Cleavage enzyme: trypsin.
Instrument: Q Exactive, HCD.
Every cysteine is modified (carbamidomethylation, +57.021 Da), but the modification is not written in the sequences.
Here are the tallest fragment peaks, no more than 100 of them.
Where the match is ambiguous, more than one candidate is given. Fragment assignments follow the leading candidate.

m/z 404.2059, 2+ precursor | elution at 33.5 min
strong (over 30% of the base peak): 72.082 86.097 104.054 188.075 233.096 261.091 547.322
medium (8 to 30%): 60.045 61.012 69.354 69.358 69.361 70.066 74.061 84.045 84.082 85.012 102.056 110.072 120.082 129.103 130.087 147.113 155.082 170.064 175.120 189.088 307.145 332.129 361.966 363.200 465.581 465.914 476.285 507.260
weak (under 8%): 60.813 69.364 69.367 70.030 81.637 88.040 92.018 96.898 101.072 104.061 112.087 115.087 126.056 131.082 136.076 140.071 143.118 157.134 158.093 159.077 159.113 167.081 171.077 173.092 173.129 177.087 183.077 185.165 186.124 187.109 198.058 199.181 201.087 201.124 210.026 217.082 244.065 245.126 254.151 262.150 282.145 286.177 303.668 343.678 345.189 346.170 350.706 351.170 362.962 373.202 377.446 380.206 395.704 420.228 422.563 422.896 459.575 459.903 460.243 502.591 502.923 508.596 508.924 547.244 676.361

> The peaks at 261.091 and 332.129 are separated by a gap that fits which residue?
The interval measures 71.038 and matches alanine (A), residue mass 71.037.

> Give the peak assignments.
{"y(1) +R": 175.12, "y(2) +S": 262.15, "y(3) +T": 363.20, "y(4) +L": 476.29, "y(5) +A": 547.32, "y(6) +E": 676.36, "b(2) +ME": 261.09, "b(3) +A": 332.13, "y(1)-NH3": 158.09, "y(2)-NH3": 245.13, "y(3)-H2O": 345.19, "y(3)-NH3": 346.17, "a(2)": 233.10, "int(TS-H2O)": 171.08, "int(EA-CO)": 173.09, "int(EA-H2O)": 183.08, "int(TS)": 189.09, "int(EA)": 201.09, "int(ALT)": 286.18, "immonium S": 60.05, "immonium T": 74.06, "immonium E-H2O": 84.05, "immonium L/I": 86.10, "immonium E": 102.06, "immonium M": 104.05, "immonium R-NH3": 112.09}

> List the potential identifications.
{"MEALTSR": "very strong, 99%"}

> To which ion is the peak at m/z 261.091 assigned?
Ion b(2) is the peak at m/z 261.091: the first 2 residues (ME), charge 1+.